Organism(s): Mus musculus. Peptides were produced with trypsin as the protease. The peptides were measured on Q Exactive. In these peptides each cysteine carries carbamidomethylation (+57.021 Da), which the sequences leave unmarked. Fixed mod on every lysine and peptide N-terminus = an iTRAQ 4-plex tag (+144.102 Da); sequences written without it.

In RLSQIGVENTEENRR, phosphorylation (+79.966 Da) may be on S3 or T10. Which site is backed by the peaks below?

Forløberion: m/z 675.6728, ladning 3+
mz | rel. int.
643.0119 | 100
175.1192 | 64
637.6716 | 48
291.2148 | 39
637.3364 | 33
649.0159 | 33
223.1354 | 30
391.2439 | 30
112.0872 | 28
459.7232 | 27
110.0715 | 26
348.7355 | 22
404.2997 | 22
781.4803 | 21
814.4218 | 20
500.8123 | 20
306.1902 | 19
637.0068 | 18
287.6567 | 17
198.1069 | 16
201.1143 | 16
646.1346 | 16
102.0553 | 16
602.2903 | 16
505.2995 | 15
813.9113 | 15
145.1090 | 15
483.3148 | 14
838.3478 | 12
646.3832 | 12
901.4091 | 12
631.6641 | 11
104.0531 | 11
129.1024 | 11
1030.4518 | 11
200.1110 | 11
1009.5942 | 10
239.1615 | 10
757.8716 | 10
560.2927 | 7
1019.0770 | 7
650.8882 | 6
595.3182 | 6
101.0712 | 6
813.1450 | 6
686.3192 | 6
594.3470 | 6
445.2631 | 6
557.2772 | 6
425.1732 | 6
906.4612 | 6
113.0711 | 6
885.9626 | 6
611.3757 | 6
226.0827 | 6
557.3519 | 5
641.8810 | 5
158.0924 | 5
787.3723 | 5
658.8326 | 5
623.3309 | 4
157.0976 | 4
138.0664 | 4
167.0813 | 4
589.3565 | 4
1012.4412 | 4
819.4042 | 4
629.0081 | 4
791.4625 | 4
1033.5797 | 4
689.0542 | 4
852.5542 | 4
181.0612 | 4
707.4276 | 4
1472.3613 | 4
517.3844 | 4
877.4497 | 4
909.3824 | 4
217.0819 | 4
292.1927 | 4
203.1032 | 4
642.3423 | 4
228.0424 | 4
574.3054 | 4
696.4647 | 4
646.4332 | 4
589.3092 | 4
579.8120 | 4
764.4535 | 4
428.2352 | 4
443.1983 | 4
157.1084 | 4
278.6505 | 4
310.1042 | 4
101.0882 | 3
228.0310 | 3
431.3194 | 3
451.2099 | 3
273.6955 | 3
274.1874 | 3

The peptide is RLS[+79.9663]QIGVENTEENRR, with the modification on S3. Fits S3, not T10: y7++ at 459.7232, y10++ at 602.2903 and y11++ at 658.8326.

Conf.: near certain
Annotation: prec-H3PO4+++ = 643.01, y1 = 175.12, y3++ = 223.14, b6-H3PO4++ = 391.24, imm(R-NH3) = 112.09, y7++ = 459.72, b6-H3PO4 = 781.48, b4-H3PO4++ = 306.19, y4++ = 287.66, imm(E) = 102.06, y10++ = 602.29, b8-H3PO4++ = 505.30, y14-H3PO4++ = 813.91, tag ion = 145.11, b3-H3PO4 = 483.31, y7-NH3 = 901.41, y8-NH3 = 1030.45, b8-H3PO4 = 1009.59, imm(Q) = 101.07, y5-NH3 = 686.32, y3 = 445.26, y4-NH3 = 557.28, b4-H3PO4 = 611.38, y1-NH3 = 158.09, y6-NH3 = 787.37, y11++ = 658.83, y4 = 574.31, y3-NH3 = 428.24, y1-H2O = 157.11, y4-H2O++ = 278.65, y7-NH3++ = 451.21